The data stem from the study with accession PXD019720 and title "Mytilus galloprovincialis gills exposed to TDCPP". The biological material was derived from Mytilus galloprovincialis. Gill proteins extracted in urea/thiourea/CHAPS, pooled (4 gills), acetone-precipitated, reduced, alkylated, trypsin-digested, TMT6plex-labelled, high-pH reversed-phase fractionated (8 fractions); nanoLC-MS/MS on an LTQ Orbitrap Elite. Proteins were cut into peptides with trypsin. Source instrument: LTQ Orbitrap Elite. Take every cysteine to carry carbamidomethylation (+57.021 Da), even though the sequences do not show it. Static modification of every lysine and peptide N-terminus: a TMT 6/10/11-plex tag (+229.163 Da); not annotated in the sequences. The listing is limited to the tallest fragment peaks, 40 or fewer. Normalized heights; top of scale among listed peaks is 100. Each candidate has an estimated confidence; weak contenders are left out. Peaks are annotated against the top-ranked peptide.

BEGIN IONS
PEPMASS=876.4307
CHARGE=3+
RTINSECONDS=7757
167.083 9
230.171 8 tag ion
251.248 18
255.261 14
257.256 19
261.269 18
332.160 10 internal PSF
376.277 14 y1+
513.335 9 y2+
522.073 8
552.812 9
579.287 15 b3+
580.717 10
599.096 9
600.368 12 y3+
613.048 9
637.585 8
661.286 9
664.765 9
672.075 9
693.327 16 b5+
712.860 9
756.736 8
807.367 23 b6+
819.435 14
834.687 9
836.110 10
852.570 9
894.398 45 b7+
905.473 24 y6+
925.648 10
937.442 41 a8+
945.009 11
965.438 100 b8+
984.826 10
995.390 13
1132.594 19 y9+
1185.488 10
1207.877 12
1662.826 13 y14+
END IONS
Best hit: MSMGGNSAPSFAQGAVSSMSHK
Estimated confidence: 90%
Elemental formula: C104[13C]8H181N29[15N]2O35S3
Calculated monoisotopic mass: 2626.2708 Da
Bonds covered: 10 of 21
Protein: Uncharacterized protein (MGAL_10B077567, A0A8B6HIW0)
Measured neutral mass: 2626.270 Da